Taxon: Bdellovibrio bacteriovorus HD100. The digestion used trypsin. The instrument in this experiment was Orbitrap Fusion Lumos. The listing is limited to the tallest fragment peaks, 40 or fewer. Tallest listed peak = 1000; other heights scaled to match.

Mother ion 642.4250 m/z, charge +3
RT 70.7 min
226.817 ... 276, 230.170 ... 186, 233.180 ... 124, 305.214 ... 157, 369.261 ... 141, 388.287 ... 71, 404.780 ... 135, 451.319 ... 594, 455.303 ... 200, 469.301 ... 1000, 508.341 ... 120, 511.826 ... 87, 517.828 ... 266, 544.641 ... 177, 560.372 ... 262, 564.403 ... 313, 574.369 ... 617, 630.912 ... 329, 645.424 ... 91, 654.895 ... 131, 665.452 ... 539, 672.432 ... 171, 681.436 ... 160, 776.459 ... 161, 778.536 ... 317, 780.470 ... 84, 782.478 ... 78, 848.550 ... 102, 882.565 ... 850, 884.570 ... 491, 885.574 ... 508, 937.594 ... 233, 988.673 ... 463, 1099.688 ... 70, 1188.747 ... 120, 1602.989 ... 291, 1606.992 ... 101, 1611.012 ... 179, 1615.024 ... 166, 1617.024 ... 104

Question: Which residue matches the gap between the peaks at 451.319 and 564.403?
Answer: Here the gap is 113.084, a match for leucine or isoleucine (L/I) with its residue mass of 113.084.

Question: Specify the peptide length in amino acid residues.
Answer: It has 9 residues.

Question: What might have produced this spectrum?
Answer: {"[TMTpro]-K[TMTpro]AEPLLTLK[TMTpro]": 0.99}

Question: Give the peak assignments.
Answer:
mz,ion
305.214,intact tag
369.261,b_1(2+)
404.780,b_2(2+)
451.319,y_1
469.301,b_3(2+)
517.828,b_4(2+)
564.403,y_2
574.369,b_5(2+)
630.912,b_6(2+)
665.452,y_3
672.432,b_7-18(2+)
681.436,b_7(2+)
778.536,y_4
937.594,b_3
988.673,y_6
1188.747,y_8

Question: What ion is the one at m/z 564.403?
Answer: The ion y_2 gives the peak at m/z 564.403; it corresponds to the last 2 residues (LK), charge 1+.